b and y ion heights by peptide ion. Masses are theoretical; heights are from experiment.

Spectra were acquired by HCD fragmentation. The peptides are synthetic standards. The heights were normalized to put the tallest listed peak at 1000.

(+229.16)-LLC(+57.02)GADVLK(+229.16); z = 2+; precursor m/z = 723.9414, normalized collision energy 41
<peaks>
859.455 / 1000 "b6"
343.254 / 940 "b1"
376.276 / 700 "y1"
456.338 / 420 "b2"
588.428 / 420 "y3"
489.360 / 410 "y2"
958.523 / 250 "b7"
831.514 / 220 "y6"
991.544 / 210 "y7"
1104.628 / 200 "y8"
616.369 / 190 "b3"
703.455 / 180 "y4"
673.390 / 170 "b4"
744.428 / 120 "b5"
1071.607 / 120 "b8"
774.492 / 70 "y5"
</peaks>

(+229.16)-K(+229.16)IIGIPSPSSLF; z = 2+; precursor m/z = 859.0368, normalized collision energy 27
<peaks>
719.955 / 1000 "b10^2"
983.702 / 990 "b5"
776.497 / 860 "b11^2"
734.372 / 740 "y7"
550.287 / 450 "y5"
584.397 / 320 "b7^2"
676.439 / 300 "b9^2"
1167.786 / 300 "b7"
813.596 / 160 "b3"
870.618 / 160 "b4"
700.512 / 70 "b2"
587.428 / 60 "b1"
904.477 / 50 "y9"
279.170 / 40 "y2"
540.881 / 40 "b6^2"
847.456 / 40 "y8"
637.319 / 30 "y6"
366.202 / 20 "y3"
1017.562 / 20 "y10"
1351.871 / 20 "b9"
1438.903 / 20 "b10"
166.086 / 10 "y1"
632.923 / 10 "b8^2"
1080.755 / 10 "b6"
</peaks>

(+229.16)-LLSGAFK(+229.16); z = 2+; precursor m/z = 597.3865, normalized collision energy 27
<peaks>
343.254 / 1000 "b1"
456.338 / 680 "b2"
738.435 / 620 "y5"
851.519 / 540 "y6"
543.370 / 370 "b3"
651.403 / 340 "y4"
376.276 / 240 "y1"
523.344 / 230 "y2"
671.429 / 150 "b5"
600.392 / 130 "b4"
594.381 / 120 "y3"
818.497 / 120 "b6"
</peaks>

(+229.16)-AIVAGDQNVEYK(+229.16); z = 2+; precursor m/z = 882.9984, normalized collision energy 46
<peaks>
301.207 / 1000 "b1"
414.291 / 600 "b2"
513.360 / 270 "b3"
376.276 / 140 "y1"
539.339 / 120 "y2"
756.445 / 110 "b6"
584.397 / 90 "b4"
668.382 / 50 "y3"
641.418 / 40 "b5"
884.504 / 30 "b7"
998.547 / 30 "b8"
767.450 / 20 "y4"
</peaks>

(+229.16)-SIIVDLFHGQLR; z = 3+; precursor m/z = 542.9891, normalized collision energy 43
<peaks>
757.466 / 1000 "b5"
473.283 / 960 "y4"
430.286 / 920 "b2"
543.370 / 780 "b3"
305.675 / 570 "y5^2"
610.342 / 540 "y5"
317.202 / 370 "b1"
175.119 / 280 "y1"
642.439 / 180 "b4"
870.550 / 140 "b6"
416.262 / 70 "y3"
288.203 / 60 "y2"
985.521 / 50 "y8"
379.209 / 40 "y6^2"
1084.590 / 30 "y9"
1017.618 / 20 "b7"
</peaks>

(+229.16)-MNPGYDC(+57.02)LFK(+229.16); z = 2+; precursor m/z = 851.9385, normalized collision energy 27
<peaks>
475.254 / 1000 "b2"
361.211 / 540 "b1"
796.459 / 490 "y4"
1228.623 / 410 "y8"
376.276 / 400 "y1"
907.418 / 400 "b6"
523.344 / 210 "y2"
614.815 / 170 "y8^2"
1342.666 / 130 "y9"
911.486 / 120 "y5"
792.391 / 110 "b5"
671.837 / 90 "y9^2"
636.428 / 80 "y3"
1327.601 / 80 "b9"
629.328 / 70 "b4"
1180.533 / 70 "b8"
1131.571 / 60 "y7"
1067.449 / 50 "b7"
1074.549 / 50 "y6"
572.306 / 40 "b3"
</peaks>

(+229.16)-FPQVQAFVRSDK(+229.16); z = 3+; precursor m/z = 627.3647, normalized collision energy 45
<peaks>
377.239 / 1000 "b1"
602.350 / 890 "b3"
376.276 / 760 "y1"
752.428 / 550 "y11^2"
578.335 / 430 "y3"
701.418 / 350 "b4"
829.477 / 220 "b5"
900.514 / 160 "b6"
1179.668 / 120 "y8"
1278.737 / 120 "y9"
474.291 / 110 "b2"
1051.610 / 100 "y7"
639.872 / 90 "y9^2"
703.901 / 90 "y10^2"
526.309 / 50 "y7^2"
590.338 / 50 "y8^2"
695.396 / 50 "b10^2"
734.436 / 50 "y4"
980.573 / 50 "y6"
1047.583 / 50 "b7"
1406.795 / 50 "y10"
367.722 / 30 "y4^2"
417.256 / 30 "y5^2"
490.790 / 30 "y6^2"
833.504 / 30 "y5"
1389.784 / 30 "b10"
1503.848 / 30 "y11"
</peaks>

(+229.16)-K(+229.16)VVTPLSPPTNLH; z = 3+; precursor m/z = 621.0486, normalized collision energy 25
<peaks>
156.077 / 1000 "y1"
853.534 / 700 "b12^2"
592.394 / 660 "b7^2"
796.992 / 500 "b11^2"
443.810 / 420 "b4^2"
548.878 / 230 "b6^2"
678.357 / 230 "y6"
393.286 / 220 "b3^2"
1183.781 / 210 "b7"
269.161 / 140 "y2"
739.971 / 130 "b10^2"
886.613 / 100 "b4"
975.526 / 100 "y9"
383.204 / 70 "y3"
765.389 / 70 "y7"
339.682 / 50 "y6^2"
343.752 / 50 "b2^2"
488.267 / 50 "y9^2"
581.304 / 50 "y5"
640.921 / 40 "b8^2"
785.565 / 40 "b3"
1076.573 / 40 "y10"
1096.749 / 40 "b6"
</peaks>

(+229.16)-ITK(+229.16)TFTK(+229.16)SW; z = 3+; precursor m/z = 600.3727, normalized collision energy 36
<peaks>
728.932 / 1000 "y8^2"
343.254 / 440 "b1"
750.435 / 330 "y4"
998.551 / 310 "y6"
897.503 / 270 "y5"
649.387 / 210 "y3"
575.865 / 190 "b6^2"
525.342 / 180 "b5^2"
678.408 / 170 "y7^2"
401.284 / 150 "b3^2"
444.302 / 140 "b2"
451.807 / 140 "b4^2"
1150.724 / 90 "b6"
1049.676 / 60 "b5"
902.608 / 50 "b4"
292.129 / 30 "y2"
205.097 / 20 "y1"
</peaks>